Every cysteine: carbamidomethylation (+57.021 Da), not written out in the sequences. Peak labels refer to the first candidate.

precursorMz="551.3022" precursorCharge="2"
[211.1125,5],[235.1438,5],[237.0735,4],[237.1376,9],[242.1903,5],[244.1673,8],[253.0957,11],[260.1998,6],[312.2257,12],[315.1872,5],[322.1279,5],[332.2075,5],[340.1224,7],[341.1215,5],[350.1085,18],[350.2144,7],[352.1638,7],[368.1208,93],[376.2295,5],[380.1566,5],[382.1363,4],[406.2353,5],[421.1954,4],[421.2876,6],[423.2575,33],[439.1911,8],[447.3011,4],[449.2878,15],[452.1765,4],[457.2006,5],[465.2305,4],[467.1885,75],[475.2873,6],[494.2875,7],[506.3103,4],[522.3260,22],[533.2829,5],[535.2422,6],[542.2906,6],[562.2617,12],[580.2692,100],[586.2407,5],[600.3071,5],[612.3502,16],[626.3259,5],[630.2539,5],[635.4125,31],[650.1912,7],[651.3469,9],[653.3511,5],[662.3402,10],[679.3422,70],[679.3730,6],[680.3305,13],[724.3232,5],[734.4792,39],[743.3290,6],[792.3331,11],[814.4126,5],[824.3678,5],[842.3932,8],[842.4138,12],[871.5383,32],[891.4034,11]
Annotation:
260.1998 → y2
423.2575 → y3
522.3260 → y4
635.4125 → y5
734.4792 → y6
871.5383 → y7
368.1208 → b3
467.1885 → b4
580.2692 → b5
679.3422 → b6
842.4138 → b7
406.2353 → y3-NH3
350.1085 → b3-H2O
562.2617 → b5-H2O
340.1224 → a3
439.1911 → a4
651.3469 → a6
814.4126 → a7
542.2906 → prec-H2O 2+
312.2257 → internal VLV
352.1638 → internal DHV
449.2878 → internal HVLV
Peptide call: DDHVLVYLK, 0.50; or DDHVIVYLK, 0.50
These differ only by I and L, which have the same mass.
Observed mass: 1100.590 Da

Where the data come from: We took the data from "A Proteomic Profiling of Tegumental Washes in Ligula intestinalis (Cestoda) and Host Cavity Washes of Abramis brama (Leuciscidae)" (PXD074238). Proteins were digested with trypsin. Source instrument: timsTOF Pro.